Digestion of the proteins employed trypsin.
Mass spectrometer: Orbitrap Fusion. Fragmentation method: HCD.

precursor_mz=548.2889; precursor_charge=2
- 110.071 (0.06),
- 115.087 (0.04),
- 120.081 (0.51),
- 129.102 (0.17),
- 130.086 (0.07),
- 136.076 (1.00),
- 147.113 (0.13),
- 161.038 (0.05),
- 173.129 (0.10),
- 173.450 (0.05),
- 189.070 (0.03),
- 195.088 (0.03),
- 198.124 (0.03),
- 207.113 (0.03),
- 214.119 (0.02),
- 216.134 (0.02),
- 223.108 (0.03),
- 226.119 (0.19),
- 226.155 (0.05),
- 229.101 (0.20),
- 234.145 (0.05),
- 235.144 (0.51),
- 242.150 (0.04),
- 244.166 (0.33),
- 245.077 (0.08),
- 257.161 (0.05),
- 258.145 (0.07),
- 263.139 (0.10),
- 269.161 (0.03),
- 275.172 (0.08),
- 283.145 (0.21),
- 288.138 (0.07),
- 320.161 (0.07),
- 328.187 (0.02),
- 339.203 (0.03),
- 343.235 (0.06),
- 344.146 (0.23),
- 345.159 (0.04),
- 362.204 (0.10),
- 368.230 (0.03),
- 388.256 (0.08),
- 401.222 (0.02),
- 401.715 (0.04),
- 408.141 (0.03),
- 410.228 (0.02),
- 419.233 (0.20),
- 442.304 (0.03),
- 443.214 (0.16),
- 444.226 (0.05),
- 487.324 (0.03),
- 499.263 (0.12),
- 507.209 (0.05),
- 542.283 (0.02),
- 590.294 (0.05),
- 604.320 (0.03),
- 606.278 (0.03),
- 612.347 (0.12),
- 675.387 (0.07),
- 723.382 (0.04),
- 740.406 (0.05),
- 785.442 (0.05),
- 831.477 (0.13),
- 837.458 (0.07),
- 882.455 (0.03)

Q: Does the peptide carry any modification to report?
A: No modifications to list.

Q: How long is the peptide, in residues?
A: 9 residues in total.

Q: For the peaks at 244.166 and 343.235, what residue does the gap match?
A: Difference 99.069, in line with valine (V) (residue mass 99.068).

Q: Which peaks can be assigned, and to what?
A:
| m/z | ion |
|---|---|
| 147.11 | y1 |
| 244.17 | y2 |
| 343.24 | y3 |
| 442.30 | y4 |
| 785.44 | y7 |
| 129.10 | y1-H2O |
| 130.09 | y1-NH3 |
| 226.16 | y2-H2O |
| 283.15 | a2 |
| 328.19 | internal EVV |
| 344.15 | internal DEV |
| 408.14 | internal YDE |
| 443.21 | internal DEVV |
| 507.21 | internal YDEV |
| 120.08 | F immonium |
| 136.08 | Y immonium |

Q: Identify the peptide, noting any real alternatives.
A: FYDEVVVPK
Match probability: 99%
Runners-up: none
Likely co-fragmented peptide: YVGVGMVIQK, charge 2, m/z 547.31; its peaks: b2 263.14, y2 275.17, b3 320.16, y3 388.26, b4 419.23, y4 487.32, y6 675.39, y8 831.48